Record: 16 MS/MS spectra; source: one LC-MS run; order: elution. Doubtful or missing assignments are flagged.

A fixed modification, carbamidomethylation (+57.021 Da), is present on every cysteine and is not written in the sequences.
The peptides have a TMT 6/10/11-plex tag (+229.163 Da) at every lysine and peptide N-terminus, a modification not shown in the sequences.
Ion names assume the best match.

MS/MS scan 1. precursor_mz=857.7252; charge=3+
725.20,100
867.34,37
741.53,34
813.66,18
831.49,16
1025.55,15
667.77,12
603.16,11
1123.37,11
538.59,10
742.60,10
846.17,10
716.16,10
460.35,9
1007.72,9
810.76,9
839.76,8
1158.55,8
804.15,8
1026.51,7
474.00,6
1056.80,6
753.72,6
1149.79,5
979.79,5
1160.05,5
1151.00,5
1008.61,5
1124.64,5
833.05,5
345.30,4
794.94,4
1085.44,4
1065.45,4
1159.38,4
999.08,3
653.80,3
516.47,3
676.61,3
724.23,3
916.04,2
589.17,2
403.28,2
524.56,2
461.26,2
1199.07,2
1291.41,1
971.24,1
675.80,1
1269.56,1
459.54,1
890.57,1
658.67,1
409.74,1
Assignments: y3 +NNR = 403.28; y4 +L = 516.47; y6 +PQ = 741.53; y10 = 1123.37; y14++ = 813.66; y16++ +KE = 1056.80; b1 +D = 345.30; b2 +D = 460.35; b4++ +KE = 474.00; b5++ +E = 538.59; b6++ +E = 603.16; b7++ +E = 667.77; b8++ +D = 725.20; b9++ +G = 753.72; b10++ +T = 804.15; y10-H3PO4 = 1025.55; y12-H3PO4 = 1269.56; y16-H3PO4++ = 1007.72; b8-H2O++ = 716.16; b10-H2O++ = 794.94; b14-H3PO4++ = 979.79; b12-H3PO4++ or y8-H3PO4 = 867.34; b2 iso1 = 461.26; y6 iso1 = 742.60; y10-H3PO4 iso1 = 1026.51
Sequences that fit:
  DDKEEEEDGTGS(ph)PQLNNR, probability 0.95
Mods: phosphorylation on S12
Explained intensity: 74%
Order not fixed by the main ion series: K3-E4, G11-S12, P13-Q14, N16-R18

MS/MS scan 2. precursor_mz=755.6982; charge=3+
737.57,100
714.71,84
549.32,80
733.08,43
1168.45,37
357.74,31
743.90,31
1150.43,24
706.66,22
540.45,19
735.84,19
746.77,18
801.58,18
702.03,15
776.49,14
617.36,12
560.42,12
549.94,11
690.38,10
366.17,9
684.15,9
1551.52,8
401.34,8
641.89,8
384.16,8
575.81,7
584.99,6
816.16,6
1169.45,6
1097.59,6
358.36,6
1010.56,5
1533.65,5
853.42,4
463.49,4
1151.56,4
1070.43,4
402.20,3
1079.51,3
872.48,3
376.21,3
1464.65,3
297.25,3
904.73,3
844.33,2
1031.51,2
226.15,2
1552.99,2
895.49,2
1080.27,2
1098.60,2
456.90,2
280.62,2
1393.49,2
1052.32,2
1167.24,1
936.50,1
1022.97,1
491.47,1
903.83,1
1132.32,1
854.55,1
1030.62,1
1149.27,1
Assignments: y1 +K = 376.21; y2 +S = 463.49; y3 +P = 560.42; y4 +G = 617.36; y5 +P = 714.71; y5++ = 357.74; y6 +S = 801.58; y6++ = 401.34; y7 +A = 872.48; y9++ +PQ = 549.32; b6 = 895.49; b7 +D = 1010.56; b11 = 1393.49; b12 +A = 1464.65; b12++ = 733.08; b13 +S = 1551.52; b13++ = 776.49; y9-H2O++ = 540.45; b9-H3PO4 = 1070.43; b9-H2O = 1150.43; b12-H3PO4++ = 684.15; b13-H2O = 1533.65; b15-H2O++ = 844.33; b9 or y10 = 1168.45; b9-H2O iso1 = 1151.56
Sequences that fit:
  SQGS(ph)PEDSAPQASPGPSK, probability 0.90
  S(ph)QGSPEDSAPQASPGPSK, probability 0.05
The site of the modification is ambiguous.
Mods: phosphorylation on S4
Explained intensity: 57%
Order not fixed by the main ion series: S1-E6, S8-A9, P10-Q11

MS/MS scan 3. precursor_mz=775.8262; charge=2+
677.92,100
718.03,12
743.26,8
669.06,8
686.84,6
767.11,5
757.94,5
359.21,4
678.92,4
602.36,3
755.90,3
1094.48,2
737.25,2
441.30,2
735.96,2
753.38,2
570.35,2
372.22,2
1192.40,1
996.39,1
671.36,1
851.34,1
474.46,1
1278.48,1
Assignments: y3 +ALR = 359.21; y5 +QD = 602.36; b2 +AA = 372.22; b8 = 1192.40; y6-H3PO4 = 671.36; b3-H3PO4 = 441.30; b4-H3PO4 = 570.35; b6-H3PO4 = 851.34; b8-H3PO4 = 1094.48; b10-H3PO4 = 1278.48
Sequences that fit:
  AAS(ph)ENS(ph)QDALR, probability 0.90
Mods: phosphorylation on S3 and phosphorylation on S6
Explained intensity: 11%
Order not fixed by the main ion series: A1-A2, S3-S6, Q7-D8, A9-R11

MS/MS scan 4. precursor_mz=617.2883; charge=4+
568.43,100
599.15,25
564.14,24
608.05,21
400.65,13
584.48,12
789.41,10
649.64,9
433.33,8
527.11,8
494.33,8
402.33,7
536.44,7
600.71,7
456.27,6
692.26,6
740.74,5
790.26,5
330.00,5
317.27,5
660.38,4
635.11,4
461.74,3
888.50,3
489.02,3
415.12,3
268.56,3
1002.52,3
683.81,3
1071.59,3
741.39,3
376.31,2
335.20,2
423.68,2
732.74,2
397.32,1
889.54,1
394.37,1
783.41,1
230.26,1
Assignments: y1 +K = 376.31; y4++ +RRD = 402.33; y8++ = 649.64; y8+++ = 433.33; y9+++ +S(ph) = 489.02; b4 = 660.38; b5 +E = 789.41; b6 +V = 888.50; b7 +N = 1002.52; y8-H3PO4+++ = 400.65; y9-H3PO4++ = 683.81; b8-H3PO4 = 1071.59; b8-H3PO4++ = 536.44; b5 iso1 = 790.26; b6 iso1 = 889.54
Sequences that fit:
  TLTDEVNS(ph)PDS(ph)DRRDK, probability 0.99
Mods: phosphorylation on S8 and phosphorylation on S11
Explained intensity: 24%
Order not fixed by the main ion series: T1-D4, P9-D12, R13-D15

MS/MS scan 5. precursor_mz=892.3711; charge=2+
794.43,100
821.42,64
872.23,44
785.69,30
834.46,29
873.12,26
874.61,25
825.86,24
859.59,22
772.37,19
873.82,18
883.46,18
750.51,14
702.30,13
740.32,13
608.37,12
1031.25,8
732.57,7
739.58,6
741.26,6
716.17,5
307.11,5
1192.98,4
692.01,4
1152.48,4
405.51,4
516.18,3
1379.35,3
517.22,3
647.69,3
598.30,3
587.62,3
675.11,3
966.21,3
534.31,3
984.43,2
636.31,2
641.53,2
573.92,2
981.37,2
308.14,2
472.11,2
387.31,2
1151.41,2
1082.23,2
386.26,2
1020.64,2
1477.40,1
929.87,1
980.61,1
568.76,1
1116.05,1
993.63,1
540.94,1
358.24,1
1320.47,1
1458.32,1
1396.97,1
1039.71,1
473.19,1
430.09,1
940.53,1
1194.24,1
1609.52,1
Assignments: y4 = 534.31; b5 = 702.30; b10 = 1379.35; y4-H2O = 516.18; y6-H3PO4 = 716.17; y8-H3PO4 = 984.43; y12-H2O++ = 740.32; b7-H3PO4 = 872.23; b9-H3PO4 = 1152.48; b7-H3PO4 iso1 = 873.12
Sequences that fit:
  GVSNDTS(ph)S(ph)LETER, probability 0.65
  GVSNDT(ph)SS(ph)LETER, probability 0.25
  GVSNDT(ph)S(ph)SLETER, probability 0.10
The site of the modification is ambiguous.

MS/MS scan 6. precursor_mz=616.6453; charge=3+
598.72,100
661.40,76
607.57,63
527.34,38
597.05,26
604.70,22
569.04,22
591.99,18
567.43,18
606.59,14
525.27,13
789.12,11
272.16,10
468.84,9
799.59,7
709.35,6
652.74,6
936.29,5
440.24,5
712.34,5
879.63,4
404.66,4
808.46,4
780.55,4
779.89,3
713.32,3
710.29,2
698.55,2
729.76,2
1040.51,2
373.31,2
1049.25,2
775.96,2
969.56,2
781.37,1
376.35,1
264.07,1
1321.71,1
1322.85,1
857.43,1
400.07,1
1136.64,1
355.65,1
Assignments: y2 +PR = 272.16; y5 +PGT = 527.34; y6 +A = 598.72; y7 +N = 712.34; y8 +S = 799.59; y10 +GL = 969.56; y11 +A = 1040.51; b5 = 709.35; b6 +V = 808.46; b7 +A = 879.63; b7++ = 440.24; b8 +G = 936.29; b8++ = 468.84; b9++ +L = 525.27; b10 +S = 1136.64; b10++ = 569.04; b12 +NA = 1321.71; b12++ = 661.40; b15++ +PGT = 789.12; y13-H2O++ = 597.05; b15-H2O++ = 779.89; b5 iso1 = 710.29; b12 iso1 = 1322.85
Sequences that fit:
  SS(ph)PGAVAGLSNAPGTPR, probability 0.85
  S(ph)SPGAVAGLSNAPGTPR, probability 0.15
The site of the modification is ambiguous.
Mods: phosphorylation on S2
Explained intensity: 68%
Order not fixed by the main ion series: S1-A5, P13-T15, P16-R17

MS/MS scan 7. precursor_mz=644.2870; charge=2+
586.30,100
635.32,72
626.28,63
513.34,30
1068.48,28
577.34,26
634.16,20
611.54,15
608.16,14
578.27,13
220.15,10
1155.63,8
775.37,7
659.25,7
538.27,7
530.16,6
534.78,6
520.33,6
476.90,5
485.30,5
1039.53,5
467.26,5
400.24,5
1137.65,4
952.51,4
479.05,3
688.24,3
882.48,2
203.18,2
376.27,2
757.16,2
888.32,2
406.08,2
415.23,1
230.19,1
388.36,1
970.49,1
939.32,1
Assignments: y2 +SN = 220.15; y6 = 688.24; y7 +S = 775.37; b2 +GI = 400.24; b3 +I = 513.34; b6 +SS(ph)D = 882.48; b8 +GE = 1068.48; b9 +S = 1155.63; b8-H3PO4 = 970.49; b9-H2O = 1137.65; a3 = 485.30; p-H2O++ = 635.32
Sequences that fit:
  GIISS(ph)DGESN, probability 0.55
  GIIS(ph)SDGESN, probability 0.45
The site of the modification is ambiguous.

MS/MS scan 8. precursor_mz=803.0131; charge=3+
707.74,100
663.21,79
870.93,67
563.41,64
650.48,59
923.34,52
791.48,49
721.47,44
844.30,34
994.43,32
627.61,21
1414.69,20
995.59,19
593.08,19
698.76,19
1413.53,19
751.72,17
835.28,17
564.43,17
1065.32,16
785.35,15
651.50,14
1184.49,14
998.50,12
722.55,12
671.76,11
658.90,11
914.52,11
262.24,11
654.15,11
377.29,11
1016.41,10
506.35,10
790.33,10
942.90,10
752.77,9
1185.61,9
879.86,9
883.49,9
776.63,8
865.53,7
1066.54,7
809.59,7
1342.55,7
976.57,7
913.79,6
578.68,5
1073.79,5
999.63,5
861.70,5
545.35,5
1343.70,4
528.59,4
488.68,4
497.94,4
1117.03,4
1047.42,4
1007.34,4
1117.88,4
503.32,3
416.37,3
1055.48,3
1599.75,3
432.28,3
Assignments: y2 +SR = 262.24; y3 +D = 377.29; y4 +E = 506.35; y5 +G = 563.41; y6 +S = 650.48; y7 +A = 721.47; y9 +WS = 994.43; y9++ = 497.94; y10 +A = 1065.32; b6 = 883.49; b7 +D = 998.50; b8 +G = 1055.48; b9 +E = 1184.49; b9++ = 593.08; b11 +SA = 1342.55; b11++ = 671.76; b12 +A = 1413.53; b12++ = 707.74; b13 +W = 1599.75; b14++ +S = 844.30; b15++ +A = 879.86; b16++ +S = 923.34; b18++ +GE = 1016.41; b19++ +D = 1073.79; b20++ +S = 1117.03; y5-H2O = 545.35; y8-H2O = 790.33; y9-H2O = 976.57; y10-H2O = 1047.42; b6-H3PO4 = 785.35; b6-H2O = 865.53; b10-H2O++ = 627.61; b11-H2O++ = 663.21; b13-H3PO4++ = 751.72; b13-H2O++ = 791.48; b17-H2O++ or b17-NH3++ = 942.90; y5 iso1 = 564.43; y6 iso1 = 651.50; y7 iso1 = 722.55; y9 iso1 = 995.59; b7 iso1 = 999.63; b9 iso1 = 1185.61; b11 iso1 = 1343.70; b12 iso1 = 1414.69
Sequences that fit:
  SQS(ph)GTLDGESAAWSASGEDSR, probability 0.60
  S(ph)QSGTLDGESAAWSASGEDSR, probability 0.30
  SQSGT(ph)LDGESAAWSASGEDSR, probability 0.05
The site of the modification is ambiguous.

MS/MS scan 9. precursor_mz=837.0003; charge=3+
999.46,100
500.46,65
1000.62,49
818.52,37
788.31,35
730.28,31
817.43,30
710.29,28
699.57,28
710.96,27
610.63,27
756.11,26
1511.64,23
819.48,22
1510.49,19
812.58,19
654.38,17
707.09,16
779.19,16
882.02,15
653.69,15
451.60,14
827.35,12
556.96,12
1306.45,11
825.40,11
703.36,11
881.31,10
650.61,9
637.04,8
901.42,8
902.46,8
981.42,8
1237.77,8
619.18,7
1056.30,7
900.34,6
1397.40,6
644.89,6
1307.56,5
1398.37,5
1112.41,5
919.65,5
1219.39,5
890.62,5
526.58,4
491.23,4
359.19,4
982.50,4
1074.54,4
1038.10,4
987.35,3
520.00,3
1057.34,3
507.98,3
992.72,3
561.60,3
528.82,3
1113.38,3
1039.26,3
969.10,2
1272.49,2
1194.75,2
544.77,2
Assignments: y3 +PSR = 359.19; y6 +GM(ox)S(ph) = 730.28; y9 +PTA = 999.46; y9++ = 500.46; y10 +I = 1112.41; y10++ = 556.96; y11 +C = 1272.49; y11++ = 637.04; b6 = 900.34; b7 +S = 987.35; b8 +S = 1074.54; b10 +YC = 1397.40; b10++ = 699.57; b11 +I = 1510.49; b11++ = 756.11; b14++ +PTA = 890.62; y7-H3PO4 = 703.36; y9-H3PO4 = 901.42; y9-H2O = 981.42; y10-H3PO4++ = 507.98; y14-H3PO4 = 1511.64; b9-H2O = 1219.39; b10-H3PO4++ = 650.61; b11-H3PO4++ = 707.09; b14-H2O++ = 881.31; y8++ or y9-H3PO4++ = 451.60; y9-H2O iso1 = 982.50; y9 iso1 = 1000.62; y10 iso1 = 1113.38; b10 iso1 = 1398.37
Sequences that fit:
  TAS(ph)DTDSSYCIPTAGM(ox)S(ph)PSR, probability 0.60
  T(ph)ASDTDSSYCIPTAGM(ox)S(ph)PSR, probability 0.25
  TASDT(ph)DSSYCIPTAGM(ox)S(ph)PSR, probability 0.10
The site of the modification is ambiguous.

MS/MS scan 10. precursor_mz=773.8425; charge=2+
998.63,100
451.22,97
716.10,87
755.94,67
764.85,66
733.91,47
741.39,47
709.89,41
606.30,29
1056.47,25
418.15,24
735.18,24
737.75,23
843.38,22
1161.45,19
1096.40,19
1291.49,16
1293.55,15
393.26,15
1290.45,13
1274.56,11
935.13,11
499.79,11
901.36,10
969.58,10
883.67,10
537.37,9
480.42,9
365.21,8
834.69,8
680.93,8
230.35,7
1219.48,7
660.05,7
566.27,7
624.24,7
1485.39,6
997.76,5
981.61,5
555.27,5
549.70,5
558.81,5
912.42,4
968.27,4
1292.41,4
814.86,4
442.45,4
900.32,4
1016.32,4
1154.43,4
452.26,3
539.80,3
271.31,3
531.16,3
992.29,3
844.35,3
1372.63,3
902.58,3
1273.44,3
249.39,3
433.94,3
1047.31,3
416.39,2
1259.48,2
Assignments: y3 +YLR = 451.22; y4 +D = 566.27; y6 +YN = 843.38; y9 +SGS(ph) = 1154.43; b1 +Y = 393.26; b2 +S = 480.42; b3 +G = 537.37; b6 +S(ph)YN = 981.61; b7 +D = 1096.40; b8 +Y = 1259.48; b9 +L = 1372.63; y7-H3PO4 = 912.42; y7-H2O = 992.29; y8-H3PO4 = 969.58; y9-H3PO4 = 1056.47; b4-H3PO4 = 606.30; b7-H3PO4 = 998.63; b8-H3PO4 = 1161.45; b9-H3PO4 = 1274.56; a1 = 365.21; p-H2O++ = 764.85; y6 iso1 = 844.35
Sequences that fit:
  YSGS(ph)YNDYLR, probability 0.99
Mods: phosphorylation on S4
Explained intensity: 45%
Order not fixed by the main ion series: Y5-N6

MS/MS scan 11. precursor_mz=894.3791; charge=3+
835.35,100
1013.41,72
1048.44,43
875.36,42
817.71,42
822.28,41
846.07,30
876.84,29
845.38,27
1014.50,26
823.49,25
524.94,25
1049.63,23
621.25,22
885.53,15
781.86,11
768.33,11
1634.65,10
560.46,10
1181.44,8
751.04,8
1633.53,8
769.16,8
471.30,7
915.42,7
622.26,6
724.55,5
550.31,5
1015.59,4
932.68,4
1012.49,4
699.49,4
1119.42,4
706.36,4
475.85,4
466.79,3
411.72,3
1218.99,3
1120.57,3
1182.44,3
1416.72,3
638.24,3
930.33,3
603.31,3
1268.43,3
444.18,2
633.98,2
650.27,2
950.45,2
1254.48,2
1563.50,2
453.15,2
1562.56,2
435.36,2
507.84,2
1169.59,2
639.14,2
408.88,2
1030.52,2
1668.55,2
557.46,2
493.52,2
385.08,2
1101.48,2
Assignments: y16++ = 930.33; b5 = 822.28; b12++ = 846.07; b13++ +G = 875.36; b14++ +D = 932.68; y8-H3PO4 = 835.35; y8-H2O = 915.42
Sequences that fit:
  MNSFLEYPILS(ph)SGDS(ph)GTCSAR, probability 0.15
  MNSFLEYPILSS(ph)GDS(ph)GTCSAR, probability 0.05
  MNSFLEYPILS(ph)SGDSGTCS(ph)AR, probability 0.05
  MNSFLEY(ph)PILSSGDS(ph)GTCSAR, probability 0.05
The site of the modification is ambiguous.

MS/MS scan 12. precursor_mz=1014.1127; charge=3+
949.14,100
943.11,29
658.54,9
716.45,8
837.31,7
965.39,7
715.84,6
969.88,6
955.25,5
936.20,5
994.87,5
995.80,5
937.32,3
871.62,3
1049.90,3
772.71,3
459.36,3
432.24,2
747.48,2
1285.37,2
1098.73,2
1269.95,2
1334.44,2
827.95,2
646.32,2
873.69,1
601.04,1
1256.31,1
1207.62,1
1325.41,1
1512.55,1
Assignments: y6 = 646.32; y7 +T = 747.48; b2 +SD = 432.24; b6++ = 459.36; b10++ = 658.54; b11++ +D = 715.84; b12++ +I = 772.71; b13++ +E = 837.31; y14-H3PO4 = 1512.55; y18-H3PO4++ = 965.39; b14-H3PO4++ = 871.62; b15-H3PO4++ = 936.20
Sequences that fit:
  SDISERPSVDDIES(ph)ETGS(ph)TGALETR, probability 0.50
  SDISERPSVDDIESET(ph)GS(ph)TGALETR, probability 0.20
  SDISERPSVDDIES(ph)ET(ph)GSTGALETR, probability 0.10
  SDISERPS(ph)VDDIESETGS(ph)TGALETR, probability 0.05
The site of the modification is ambiguous.

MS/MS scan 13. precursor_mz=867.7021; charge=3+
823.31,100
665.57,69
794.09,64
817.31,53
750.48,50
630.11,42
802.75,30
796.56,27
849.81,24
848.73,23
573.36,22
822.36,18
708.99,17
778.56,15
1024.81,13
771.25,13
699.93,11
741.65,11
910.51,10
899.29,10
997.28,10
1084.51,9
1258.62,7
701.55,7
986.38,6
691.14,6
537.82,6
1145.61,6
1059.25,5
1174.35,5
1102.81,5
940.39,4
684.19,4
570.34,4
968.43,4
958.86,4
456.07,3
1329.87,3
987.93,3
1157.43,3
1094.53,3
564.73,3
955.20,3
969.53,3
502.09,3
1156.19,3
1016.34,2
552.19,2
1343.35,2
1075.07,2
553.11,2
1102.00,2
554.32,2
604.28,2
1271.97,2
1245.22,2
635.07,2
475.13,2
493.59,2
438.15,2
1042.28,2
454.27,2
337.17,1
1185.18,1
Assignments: y8 = 940.39; y9 +G = 997.28; y10 +S = 1084.51; y13 +AST = 1343.35; b4 = 604.28; b6 +SS = 778.56; b11 = 1145.61; b11++ = 573.36; b12 +I = 1258.62; b12++ = 630.11; b13 +A = 1329.87; b13++ = 665.57; b14++ +S = 708.99; b16++ +TS = 802.75; b19++ +GAS = 910.51; b21++ +NN = 1024.81; y4-H3PO4 = 456.07; y5-H3PO4 = 570.34; y6-H3PO4 = 684.19; y7-H3PO4 = 771.25; y9-H3PO4 = 899.29; y10-H3PO4 = 986.38; y12-H3PO4 = 1174.35; b14-H2O++ = 699.93; b16-H2O++ = 794.09; b17-H2O++ = 822.36; b22-H3PO4++ = 1059.25; b23-H3PO4++ = 1102.81; b15-H2O++ or a6 = 750.48
Sequences that fit:
  SVSTSSPAGAAIASTSGASNNS(ph)SS(ph)N, probability 0.40
  SVSTSSPAGAAIASTSGASNNS(ph)S(ph)SN, probability 0.25
  SVSTSSPAGAAIASTSGASNNSS(ph)S(ph)N, probability 0.25
The site of the modification is ambiguous.

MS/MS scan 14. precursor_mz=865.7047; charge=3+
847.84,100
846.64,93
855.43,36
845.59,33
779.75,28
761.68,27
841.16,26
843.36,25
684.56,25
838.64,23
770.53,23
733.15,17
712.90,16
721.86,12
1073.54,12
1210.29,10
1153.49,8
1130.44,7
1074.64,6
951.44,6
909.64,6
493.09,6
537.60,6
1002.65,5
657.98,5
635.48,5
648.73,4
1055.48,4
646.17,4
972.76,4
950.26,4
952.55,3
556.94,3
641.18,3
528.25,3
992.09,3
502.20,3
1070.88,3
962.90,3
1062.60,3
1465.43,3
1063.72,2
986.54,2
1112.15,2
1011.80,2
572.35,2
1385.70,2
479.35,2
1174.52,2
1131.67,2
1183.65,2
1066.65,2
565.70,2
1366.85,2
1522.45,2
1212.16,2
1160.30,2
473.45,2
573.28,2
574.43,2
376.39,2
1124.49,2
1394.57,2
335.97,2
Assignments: y3 +CS(ph)R = 502.20; y11 = 1210.29; y12++ +A = 641.18; y14 +PS = 1465.43; y14++ = 733.15; y15 +G = 1522.45; b8 = 1002.65; b9 +A = 1073.54; b10 +G = 1130.44; b12++ +PS = 657.98; b13 +A = 1385.70; b14++ +G = 721.86; b15++ +P = 770.53; y10-H3PO4++ = 528.25; y21-H3PO4++ = 1011.80; b4-H2O = 572.35; y15-H3PO4++ or b14-H2O++ = 712.90; y15++ or b15-H2O++ = 761.68; b9 iso1 = 1074.64
Sequences that fit:
  ASSDIVSLAGPSAGPGS(ph)SEGGCS(ph)R, probability 0.30
  ASSDIVSLAGPSAGPGS(ph)S(ph)EGGCSR, probability 0.30
  ASSDIVSLAGPSAGPGSS(ph)EGGCS(ph)R, probability 0.25
The site of the modification is ambiguous.

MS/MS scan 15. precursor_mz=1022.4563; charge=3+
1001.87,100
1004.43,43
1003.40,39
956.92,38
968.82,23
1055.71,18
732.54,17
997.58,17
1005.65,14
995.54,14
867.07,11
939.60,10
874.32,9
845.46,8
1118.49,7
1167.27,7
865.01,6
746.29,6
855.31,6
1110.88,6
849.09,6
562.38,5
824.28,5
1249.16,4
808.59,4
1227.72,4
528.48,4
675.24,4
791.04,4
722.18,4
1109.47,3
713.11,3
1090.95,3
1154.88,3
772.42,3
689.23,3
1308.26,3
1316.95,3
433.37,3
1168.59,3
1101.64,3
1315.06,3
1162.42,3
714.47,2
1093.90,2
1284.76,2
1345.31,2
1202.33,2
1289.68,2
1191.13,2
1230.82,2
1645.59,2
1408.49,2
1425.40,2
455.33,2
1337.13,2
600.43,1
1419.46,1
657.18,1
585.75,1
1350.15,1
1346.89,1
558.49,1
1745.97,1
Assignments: y2 +GK = 433.37; y3 +E = 562.38; y5 +GL = 732.54; y6 +L = 845.46; y8 +PL = 1055.71; y8++ = 528.48; y10 +GD = 1227.72; b12++ = 772.42; b18++ = 1110.88; b22++ = 1316.95; y5-H2O = 714.47; y12-H3PO4++ = 713.11; b9-H3PO4 = 1101.64; b15-H2O++ = 939.60; b16-H3PO4++ = 956.92; b19-H3PO4++ = 1118.49
Sequences that fit:
  HGSGADS(ph)DYENTQS(ph)GDPLLGLEGK, probability 0.40
  HGS(ph)GADSDYENTQS(ph)GDPLLGLEGK, probability 0.35
  HGS(ph)GADS(ph)DYENTQSGDPLLGLEGK, probability 0.10
The site of the modification is ambiguous.

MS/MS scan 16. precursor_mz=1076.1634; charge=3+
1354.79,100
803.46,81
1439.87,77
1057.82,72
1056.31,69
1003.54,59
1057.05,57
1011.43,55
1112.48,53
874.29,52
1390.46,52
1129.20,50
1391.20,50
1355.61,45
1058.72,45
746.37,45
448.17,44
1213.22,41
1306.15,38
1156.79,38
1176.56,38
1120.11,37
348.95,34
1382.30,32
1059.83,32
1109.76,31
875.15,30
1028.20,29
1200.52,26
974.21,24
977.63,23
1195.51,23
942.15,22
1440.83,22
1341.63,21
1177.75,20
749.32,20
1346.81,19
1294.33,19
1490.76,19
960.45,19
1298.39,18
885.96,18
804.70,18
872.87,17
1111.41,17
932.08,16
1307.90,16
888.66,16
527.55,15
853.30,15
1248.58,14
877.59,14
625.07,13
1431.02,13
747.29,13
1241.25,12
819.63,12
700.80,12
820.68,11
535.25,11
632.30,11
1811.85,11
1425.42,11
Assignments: y3 +SSR = 348.95; y4 +V = 448.17; y6 +LA = 632.30; y7 +N = 746.37; y8 +G = 803.46; y9 +A = 874.29; y10 +E = 1003.54; b3 +LDS(ph) = 625.07; b19++ = 1112.48; b22++ +EAG = 1241.25; b23++ +N = 1298.39; b24++ +L = 1354.79; b25++ +A = 1390.46; b26++ +V = 1439.87; b18-H3PO4++ = 1028.20; b25-H3PO4++ = 1341.63; b9-H3PO4 or y24-H2O++ = 1195.51; y7 iso1 = 747.29; y9 iso1 = 875.15
Sequences that fit:
  LDS(ph)PPPS(ph)PITEASEAAEAAEAGNLAVSSR, probability 0.80

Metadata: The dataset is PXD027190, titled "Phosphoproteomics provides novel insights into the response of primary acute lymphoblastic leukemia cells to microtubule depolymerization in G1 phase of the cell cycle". The biological source of the sample is Homo sapiens. Sample details: strain: ALL-5 primary acute lymphoblastic leukemia cells; material: cells (G1 phase, elutriated); health: acute lymphoblastic leukemia; medium: Iscove's Modified Dulbecco's Medium with supplements; extract: phosphopeptide enriched (TiO2 and Fe-NTA). Proteolytic enzyme: trypsin. Analysis was carried out on Orbitrap Fusion Lumos. Fragment m/z values are accurate only to about 0.5.